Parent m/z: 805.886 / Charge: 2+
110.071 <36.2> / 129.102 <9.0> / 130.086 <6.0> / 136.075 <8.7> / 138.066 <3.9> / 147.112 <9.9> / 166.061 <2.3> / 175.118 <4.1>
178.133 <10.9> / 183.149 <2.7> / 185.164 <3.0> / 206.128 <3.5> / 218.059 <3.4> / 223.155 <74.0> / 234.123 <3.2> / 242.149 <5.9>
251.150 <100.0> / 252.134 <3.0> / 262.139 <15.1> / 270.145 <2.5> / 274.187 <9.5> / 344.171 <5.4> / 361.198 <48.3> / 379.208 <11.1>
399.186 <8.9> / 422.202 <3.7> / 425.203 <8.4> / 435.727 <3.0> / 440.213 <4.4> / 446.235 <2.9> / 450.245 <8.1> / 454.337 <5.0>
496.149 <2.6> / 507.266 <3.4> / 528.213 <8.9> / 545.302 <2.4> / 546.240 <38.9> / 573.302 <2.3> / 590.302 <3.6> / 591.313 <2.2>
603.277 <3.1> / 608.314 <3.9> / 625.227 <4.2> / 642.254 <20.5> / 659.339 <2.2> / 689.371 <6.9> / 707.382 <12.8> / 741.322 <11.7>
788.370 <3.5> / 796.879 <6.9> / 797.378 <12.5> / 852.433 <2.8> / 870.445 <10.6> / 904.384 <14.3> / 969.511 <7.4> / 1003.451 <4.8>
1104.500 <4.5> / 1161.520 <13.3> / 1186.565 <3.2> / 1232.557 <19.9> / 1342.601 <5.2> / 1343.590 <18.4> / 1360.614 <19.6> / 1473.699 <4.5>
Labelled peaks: y1 = 147.112, y2 = 262.139, y3 = 425.203, y4 = 528.213, y5 = 642.254, y6 = 741.322, y7 = 904.384, y8 = 1003.451, y9 = 1104.500, y10 = 1161.520, y11 = 1232.557, y12 = 1360.614, y13 = 1473.699, b2 = 251.150, b3 = 379.208, b4 = 450.245, b5 = 507.266, b6 = 608.314, b7 = 707.382, b8 = 870.445, b8++ = 435.727, b9 = 969.511, b11 = 1186.565, y1-H2O = 129.102, y1-NH3 = 130.086, y5-NH3 = 625.227, y12-H2O = 1342.601, y12-NH3 = 1343.590, b3-H2O = 361.198, b6-H2O = 590.302, b7-H2O = 689.371, b8-H2O = 852.433, a2 = 223.155, precursor-H2O++ = 796.879, precursor-NH3++ = 797.378, internal NC = 218.059, internal LQ = 242.149, internal NCYD = 496.149, H immonium = 110.071, Y immonium = 136.075
Best hit: HLQAGTVYVNCYDK
Match confidence: 99%
Modifications: none; Intensity explained: 81%; Cleavages seen: 13 of 13; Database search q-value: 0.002; Stretches of unproven order: none

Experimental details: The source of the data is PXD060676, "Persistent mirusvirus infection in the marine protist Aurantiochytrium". Cell pellets lysed in NP-40/deoxycholate buffer, benzonase-treated, SDS/DTT denatured, alkylated, bead-based (SP3-like) cleanup, trypsin/Lys-C digestion, SPE desalting; nanoLC C18 on Orbitrap Fusion Lumos, DDA or DIA with three gas-phase m/z range injections. The sample: organism: Aurantiochytrium limacinum; strain: ATCC MYA-1381. Proteins were cut into peptides with trypsin. Note that the data were acquired on Orbitrap Fusion Lumos with HCD fragmentation.